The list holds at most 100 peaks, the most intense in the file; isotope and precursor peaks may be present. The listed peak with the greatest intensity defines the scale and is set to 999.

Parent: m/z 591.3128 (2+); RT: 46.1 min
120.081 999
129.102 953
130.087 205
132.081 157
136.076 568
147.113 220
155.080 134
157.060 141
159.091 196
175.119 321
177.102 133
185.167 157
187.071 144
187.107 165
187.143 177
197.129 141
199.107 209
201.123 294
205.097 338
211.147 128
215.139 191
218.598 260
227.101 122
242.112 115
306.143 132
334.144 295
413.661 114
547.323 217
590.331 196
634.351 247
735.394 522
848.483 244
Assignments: 120.08 = imm(F), 175.12 = y1, 177.10 = a2, 187.07 = internal GE, 187.14 = internal IT-CO, 197.13 = internal IT-H2O, 201.12 = internal LS, 205.10 = b2, 215.14 = internal IT, 306.14 = a3, 334.14 = b3, 547.32 = y5, 634.35 = y6, 735.39 = y7, 848.48 = y8
Candidates, best first:
  FGEITSATLSR: secure, 99%
Modifications: none | Elemental formula: C51H84N14O18 | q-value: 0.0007 | Residues whose order the peaks leave open: F1-G2, A7-S10

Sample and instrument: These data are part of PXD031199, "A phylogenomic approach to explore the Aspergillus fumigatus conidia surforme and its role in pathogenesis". Trypsin shaving of 1e9 conidia for 5 min at 37 C, filtered, acidified, dried; nanoLC (C18, 90 min gradient) on Q Exactive HF, Top15 DDA, positive mode. Experimental condition: material: conidial surface peptides (trypsin shaving); medium: potato dextrose agar. Proteolysis was carried out with trypsin. Instrument = Q Exactive HF.